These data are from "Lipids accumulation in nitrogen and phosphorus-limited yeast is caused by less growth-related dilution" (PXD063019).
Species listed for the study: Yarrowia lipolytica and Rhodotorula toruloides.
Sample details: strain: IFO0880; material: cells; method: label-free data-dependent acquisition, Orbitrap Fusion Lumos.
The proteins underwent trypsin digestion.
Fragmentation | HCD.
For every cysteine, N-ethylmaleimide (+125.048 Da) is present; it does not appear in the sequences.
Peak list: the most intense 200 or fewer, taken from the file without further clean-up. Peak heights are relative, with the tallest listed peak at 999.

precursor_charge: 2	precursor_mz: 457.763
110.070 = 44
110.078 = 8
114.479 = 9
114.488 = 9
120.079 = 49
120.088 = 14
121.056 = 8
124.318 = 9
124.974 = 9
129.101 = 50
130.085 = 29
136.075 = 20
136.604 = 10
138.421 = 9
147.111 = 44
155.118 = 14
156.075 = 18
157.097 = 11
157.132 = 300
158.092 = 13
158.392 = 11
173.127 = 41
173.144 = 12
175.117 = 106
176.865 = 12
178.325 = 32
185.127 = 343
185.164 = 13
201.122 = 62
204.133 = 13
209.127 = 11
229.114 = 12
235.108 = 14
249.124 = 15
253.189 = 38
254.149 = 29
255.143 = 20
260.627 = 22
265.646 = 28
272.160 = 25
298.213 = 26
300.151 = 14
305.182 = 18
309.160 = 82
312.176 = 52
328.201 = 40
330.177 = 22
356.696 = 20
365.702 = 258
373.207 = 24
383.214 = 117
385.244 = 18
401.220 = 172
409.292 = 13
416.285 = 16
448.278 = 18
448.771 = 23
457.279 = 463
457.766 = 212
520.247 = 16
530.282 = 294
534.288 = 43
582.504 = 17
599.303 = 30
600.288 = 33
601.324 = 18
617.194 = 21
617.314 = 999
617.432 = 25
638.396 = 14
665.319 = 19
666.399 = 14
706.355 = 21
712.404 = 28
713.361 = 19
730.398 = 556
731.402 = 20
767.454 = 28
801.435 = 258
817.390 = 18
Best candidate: LAISFAHR, high
Chemical formula: C42H67N13O10; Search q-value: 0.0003; Observed mass: 913.511 Da; Stretches of unproven order: none
Interpreted peaks:
110.070 → H immonium
120.079 → F immonium
157.132 → a(2)
158.092 → y(1)-NH3
173.127 → IS-CO internal
175.117 → y(1)
185.127 → b(2)
201.122 → IS internal
235.108 → SF internal
254.149 → AIS-H2O internal
265.646 → y(4)++
272.160 → AIS internal
298.213 → b(3)
309.160 → y(5)++
312.176 → y(2)
356.696 → y(6)-H2O++
365.702 → y(6)++
383.214 → y(3)
385.244 → b(4)
401.220 → y(7)++
457.766 → p++
530.282 → y(4)
599.303 → y(5)-H2O
600.288 → y(5)-NH3
617.314 → y(5)
730.398 → y(6)
731.402 → y(6) M+1
801.435 → y(7)